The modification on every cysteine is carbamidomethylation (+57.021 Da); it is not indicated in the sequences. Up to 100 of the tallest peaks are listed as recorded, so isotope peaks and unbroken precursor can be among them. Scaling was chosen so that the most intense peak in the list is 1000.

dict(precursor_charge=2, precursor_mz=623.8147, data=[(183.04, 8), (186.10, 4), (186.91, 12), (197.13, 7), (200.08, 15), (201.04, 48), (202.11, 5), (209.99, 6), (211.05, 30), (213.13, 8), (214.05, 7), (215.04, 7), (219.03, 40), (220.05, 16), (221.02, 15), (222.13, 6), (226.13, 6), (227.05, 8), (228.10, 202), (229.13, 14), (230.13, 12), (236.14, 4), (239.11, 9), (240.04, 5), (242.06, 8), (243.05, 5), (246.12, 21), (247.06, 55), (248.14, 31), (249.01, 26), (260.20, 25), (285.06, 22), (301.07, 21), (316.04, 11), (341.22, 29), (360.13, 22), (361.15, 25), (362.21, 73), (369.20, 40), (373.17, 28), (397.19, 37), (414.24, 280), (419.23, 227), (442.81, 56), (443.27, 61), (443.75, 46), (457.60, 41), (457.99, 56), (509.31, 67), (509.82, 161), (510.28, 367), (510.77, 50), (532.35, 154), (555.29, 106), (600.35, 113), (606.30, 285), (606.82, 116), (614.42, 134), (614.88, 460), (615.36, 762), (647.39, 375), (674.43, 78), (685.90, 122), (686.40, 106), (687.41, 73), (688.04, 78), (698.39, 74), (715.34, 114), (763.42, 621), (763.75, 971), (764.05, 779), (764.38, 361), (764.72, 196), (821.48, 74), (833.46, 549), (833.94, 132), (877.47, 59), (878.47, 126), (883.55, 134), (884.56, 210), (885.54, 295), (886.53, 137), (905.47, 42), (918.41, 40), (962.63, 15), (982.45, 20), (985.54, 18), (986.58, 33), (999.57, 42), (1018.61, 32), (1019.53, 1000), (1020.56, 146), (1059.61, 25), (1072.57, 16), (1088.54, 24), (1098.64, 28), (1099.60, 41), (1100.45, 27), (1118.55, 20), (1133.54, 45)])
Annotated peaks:
211.05  b2-NH3
228.10  b2
362.21  y3
397.19  b3-NH3
414.24  b3
419.23  y4
510.28  y8^2
532.35  y5
600.35  b4
614.88  precursor-H2O^2
647.39  y6
698.39  b5-NH3
715.34  b5
833.46  y7
885.54  b7
886.53  b7 13C
999.57  b8
1019.53  y8
1020.56  y8 13C
1133.54  y9
ID: INWWDLGNTK
Match probability: 0.99
Chemical formula: C58H83N15O16
Calculated monoisotopic mass: 1245.6142 Da
Error: +0.5 ppm
Intensity explained: 40%
Bonds covered: 8 of 9
Measured neutral mass: 1245.615 Da
Residues the ladder does not order: T9-K10

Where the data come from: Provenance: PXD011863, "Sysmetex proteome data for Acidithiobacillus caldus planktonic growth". Taxon: Acidithiobacillus caldus. Sample conditions: material: planktonic cells. The peptides come from proteins digested with trypsin. Run on LTQ Orbitrap Elite. Fragments were measured at unit resolution, so match them within 0.5 m/z.